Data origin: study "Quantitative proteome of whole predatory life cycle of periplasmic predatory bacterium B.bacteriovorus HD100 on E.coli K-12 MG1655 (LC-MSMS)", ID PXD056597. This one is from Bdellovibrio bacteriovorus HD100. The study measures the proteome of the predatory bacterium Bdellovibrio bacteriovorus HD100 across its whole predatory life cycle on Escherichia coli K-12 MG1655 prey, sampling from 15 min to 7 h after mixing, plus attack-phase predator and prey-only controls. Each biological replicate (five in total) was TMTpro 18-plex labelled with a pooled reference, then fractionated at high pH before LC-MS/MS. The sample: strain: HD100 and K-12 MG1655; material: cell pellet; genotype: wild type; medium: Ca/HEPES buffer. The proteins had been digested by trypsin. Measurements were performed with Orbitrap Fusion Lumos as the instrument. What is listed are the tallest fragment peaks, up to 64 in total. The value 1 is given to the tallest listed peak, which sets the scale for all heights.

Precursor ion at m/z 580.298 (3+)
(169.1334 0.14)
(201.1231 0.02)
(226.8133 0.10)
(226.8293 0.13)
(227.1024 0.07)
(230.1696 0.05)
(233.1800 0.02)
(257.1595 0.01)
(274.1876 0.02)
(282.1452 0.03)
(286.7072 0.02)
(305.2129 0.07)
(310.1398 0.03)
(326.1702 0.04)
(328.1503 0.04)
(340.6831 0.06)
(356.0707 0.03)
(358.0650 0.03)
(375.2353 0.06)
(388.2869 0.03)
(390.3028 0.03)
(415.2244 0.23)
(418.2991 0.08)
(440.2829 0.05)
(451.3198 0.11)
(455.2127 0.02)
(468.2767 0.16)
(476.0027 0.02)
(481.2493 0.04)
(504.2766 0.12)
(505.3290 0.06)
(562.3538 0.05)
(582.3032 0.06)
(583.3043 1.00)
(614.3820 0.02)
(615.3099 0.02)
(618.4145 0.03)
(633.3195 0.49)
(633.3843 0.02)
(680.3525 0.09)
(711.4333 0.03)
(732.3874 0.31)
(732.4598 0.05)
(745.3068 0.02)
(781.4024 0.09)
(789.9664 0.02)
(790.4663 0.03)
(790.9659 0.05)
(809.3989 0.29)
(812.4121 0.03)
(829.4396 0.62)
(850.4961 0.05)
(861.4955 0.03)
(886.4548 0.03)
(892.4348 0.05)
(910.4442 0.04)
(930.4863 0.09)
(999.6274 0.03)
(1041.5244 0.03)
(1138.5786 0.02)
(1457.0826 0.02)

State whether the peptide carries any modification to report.
Yes, modified as follows: a TMTpro tag on the N-terminus.

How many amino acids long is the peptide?
12 residues long.

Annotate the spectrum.
internal TV = 201.12, internal PE = 227.10, y2-NH3 = 257.16, y2 = 274.19, whole tag = 305.21, internal PET-H2O = 310.14, internal PVE = 326.17, internal PET = 328.15, y3 = 375.24, y7++ = 415.22, a1 = 440.28, internal PVEE = 455.21, b1 = 468.28, y4 = 504.28, b2 = 583.30, y5-H2O = 615.31, y5 = 633.32, b3 = 680.35, y6 = 732.39, a4 = 781.40, b4 = 809.40, y7-NH3 = 812.41, y7 = 829.44, b5-H2O = 892.43, b5 = 910.44, y8 = 930.49, y9-H2O = 1041.52, y10-H2O = 1138.58

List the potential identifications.
(tmtpro)-YDPETPVEETVR, secure, 99%

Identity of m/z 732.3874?
That's y6 at m/z 732.3874, in other words the last 6 residues (VEETVR), charge 1+.

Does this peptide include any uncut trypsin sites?
No site was missed.